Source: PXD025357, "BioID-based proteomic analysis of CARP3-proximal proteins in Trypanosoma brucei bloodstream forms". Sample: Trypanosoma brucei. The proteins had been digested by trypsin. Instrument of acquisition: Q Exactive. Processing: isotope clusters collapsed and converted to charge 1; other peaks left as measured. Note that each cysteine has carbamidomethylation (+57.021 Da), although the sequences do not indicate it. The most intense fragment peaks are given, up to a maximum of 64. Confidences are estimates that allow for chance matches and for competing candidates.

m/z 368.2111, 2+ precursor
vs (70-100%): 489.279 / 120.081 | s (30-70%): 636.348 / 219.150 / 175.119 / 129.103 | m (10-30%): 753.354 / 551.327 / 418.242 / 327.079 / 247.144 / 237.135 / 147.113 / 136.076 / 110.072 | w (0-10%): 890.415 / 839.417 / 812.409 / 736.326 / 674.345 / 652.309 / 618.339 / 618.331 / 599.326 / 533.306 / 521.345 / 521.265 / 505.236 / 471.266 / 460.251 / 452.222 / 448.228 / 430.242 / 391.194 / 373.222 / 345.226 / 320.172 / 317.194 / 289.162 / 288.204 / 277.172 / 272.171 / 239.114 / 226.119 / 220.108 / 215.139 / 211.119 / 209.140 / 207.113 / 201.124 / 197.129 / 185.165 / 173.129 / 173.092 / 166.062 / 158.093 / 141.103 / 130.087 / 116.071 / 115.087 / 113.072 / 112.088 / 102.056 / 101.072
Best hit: VFATAAR
Conf.: 99%
Other contenders: n/a
Modified residues: none
Theoretical neutral mass: 734.4075 Da
Precursor error: +0.2 ppm
Matched intensity: 49%
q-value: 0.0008
Taxon: Trypanosoma brucei
Order not shown by the fragments: none
Interpreted peaks:
ion	m/z
y5	489.279
Imm-F	120.081
a2	219.150
y1	175.119
y6	636.348
y4	418.242
b2	247.144
y1-NH3	158.093
y5-H2O	471.266
Imm-R-NH3	112.088
AT internal	173.092
y3	317.194
y6-H2O	618.339